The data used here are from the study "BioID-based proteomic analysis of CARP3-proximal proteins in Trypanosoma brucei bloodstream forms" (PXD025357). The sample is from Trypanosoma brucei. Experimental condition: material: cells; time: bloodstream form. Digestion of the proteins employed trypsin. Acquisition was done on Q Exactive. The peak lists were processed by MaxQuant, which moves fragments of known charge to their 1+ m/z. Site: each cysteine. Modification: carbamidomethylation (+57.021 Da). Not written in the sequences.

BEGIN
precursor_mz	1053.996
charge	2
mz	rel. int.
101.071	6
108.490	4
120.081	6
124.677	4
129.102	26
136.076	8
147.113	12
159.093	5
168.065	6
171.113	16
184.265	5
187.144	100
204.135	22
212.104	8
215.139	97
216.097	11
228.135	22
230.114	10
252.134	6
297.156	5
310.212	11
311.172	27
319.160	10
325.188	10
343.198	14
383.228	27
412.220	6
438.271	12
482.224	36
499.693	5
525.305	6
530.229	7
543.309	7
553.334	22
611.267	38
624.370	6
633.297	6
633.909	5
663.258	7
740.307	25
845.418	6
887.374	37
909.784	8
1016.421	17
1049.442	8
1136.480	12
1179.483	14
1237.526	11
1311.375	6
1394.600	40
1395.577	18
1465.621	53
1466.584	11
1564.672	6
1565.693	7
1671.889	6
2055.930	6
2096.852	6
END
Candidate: TLLGASVATNYEFEEYDGK [0.99]
Modifications: none | Molecular formula: C94H139N21O34 | Calculated mass: 2105.9793 Da | Share of listed intensity explained: 66% | Bonds covered: 13 of 18 | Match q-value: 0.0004 | Protein match: 60S acidic ribosomal protein P0 (Tb11.46.0001, Q386V3) | Species: Trypanosoma brucei | Measured neutral mass: 2105.977 Da | Order not shown by the fragments: T1-L2, L3-S6, T9-N10
Peak assignments: imm F 120.081 | y(1)-18 129.102 | imm Y 136.076 | y(1) 147.113 | internal LG 171.113 | a(2) 187.144 | y(2) 204.135 | b(2) 215.139 | internal TN 216.097 | b(3)-18 310.212 | y(3) 319.160 | b(5)-18 438.271 | y(4) 482.224 | b(6)-18 525.305 | b(6) 543.309 | y(5) 611.267 | b(7)-18 624.370 | y(6) 740.307 | y(7) 887.374 | y(8) 1016.421 | y(9) 1179.483 | y(11) 1394.600 | y(12) 1465.621 | y(13) 1564.672